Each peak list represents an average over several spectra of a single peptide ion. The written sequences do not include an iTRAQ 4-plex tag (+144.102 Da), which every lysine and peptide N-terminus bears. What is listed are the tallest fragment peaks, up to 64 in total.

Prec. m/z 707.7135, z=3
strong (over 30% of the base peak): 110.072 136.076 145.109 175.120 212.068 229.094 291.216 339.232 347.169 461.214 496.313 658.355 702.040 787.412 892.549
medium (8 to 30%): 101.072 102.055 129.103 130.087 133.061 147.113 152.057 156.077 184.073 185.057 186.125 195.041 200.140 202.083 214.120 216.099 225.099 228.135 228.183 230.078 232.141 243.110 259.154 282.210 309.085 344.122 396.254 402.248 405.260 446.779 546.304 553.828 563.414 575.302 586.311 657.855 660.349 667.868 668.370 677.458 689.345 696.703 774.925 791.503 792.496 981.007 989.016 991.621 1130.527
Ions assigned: 291.216 y1+ +K, 563.414 y2+ +K, 282.210 y2++, 677.458 y3+ +N, 339.232 y3++, 791.503 y4+ +N, 396.254 y4++, 892.549 y5+ +T, 446.779 y5++, 991.621 y6+ +V, 496.313 y6++, 553.828 y7++ +D, 667.868 y9++ +NN, 232.141 b1+ +S, 347.169 b2+ +D, 461.214 b3+ +N, 787.412 b6+ +INV, 1130.527 b9+ +NND, 702.040 parent-NH3+++, 344.122 int. NND, 145.109 intact tag, 668.370 y9++ iso1, 792.496 y4+ iso1
Sequence: SDNINVNNDVTNNKK
Confidence: very high
PTMs: only the fixed ones
Formula: C79[13C]9H149N26[15N]3O31
Calculated mass: 2120.1187 Da
Bonds covered: 11 of 14

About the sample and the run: Origin (species): Plasmodium falciparum. Fragmentation type: HCD.